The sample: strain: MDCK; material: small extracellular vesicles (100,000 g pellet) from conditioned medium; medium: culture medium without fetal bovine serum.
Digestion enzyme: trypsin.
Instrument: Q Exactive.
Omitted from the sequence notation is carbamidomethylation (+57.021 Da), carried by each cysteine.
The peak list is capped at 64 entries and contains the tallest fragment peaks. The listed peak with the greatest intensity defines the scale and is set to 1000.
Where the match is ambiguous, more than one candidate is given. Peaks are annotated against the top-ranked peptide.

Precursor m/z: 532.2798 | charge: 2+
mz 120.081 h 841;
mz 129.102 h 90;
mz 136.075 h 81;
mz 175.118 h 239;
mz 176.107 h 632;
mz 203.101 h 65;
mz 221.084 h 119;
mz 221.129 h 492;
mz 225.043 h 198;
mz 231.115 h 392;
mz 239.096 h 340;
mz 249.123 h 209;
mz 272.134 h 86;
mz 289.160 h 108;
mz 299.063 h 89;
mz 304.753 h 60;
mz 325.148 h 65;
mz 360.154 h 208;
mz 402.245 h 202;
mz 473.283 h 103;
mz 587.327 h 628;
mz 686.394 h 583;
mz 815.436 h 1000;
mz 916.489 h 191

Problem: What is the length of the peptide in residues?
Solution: A total of 9 residues.

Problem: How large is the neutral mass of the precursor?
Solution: 1062.545 Da; that is (m/z − 1.00728) times 2.

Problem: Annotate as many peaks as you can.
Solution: 175.118 y1, 289.160 y2, 402.245 y3, 473.283 y4, 587.327 y5, 686.394 y6, 815.436 y7, 916.489 y8, 249.123 b2, 272.134 y2-NH3, 231.115 b2-H2O, 360.154 b3-H2O, 221.129 a2, 120.081 imm(F)

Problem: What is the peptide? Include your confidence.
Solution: FTEVNAINR - 0.99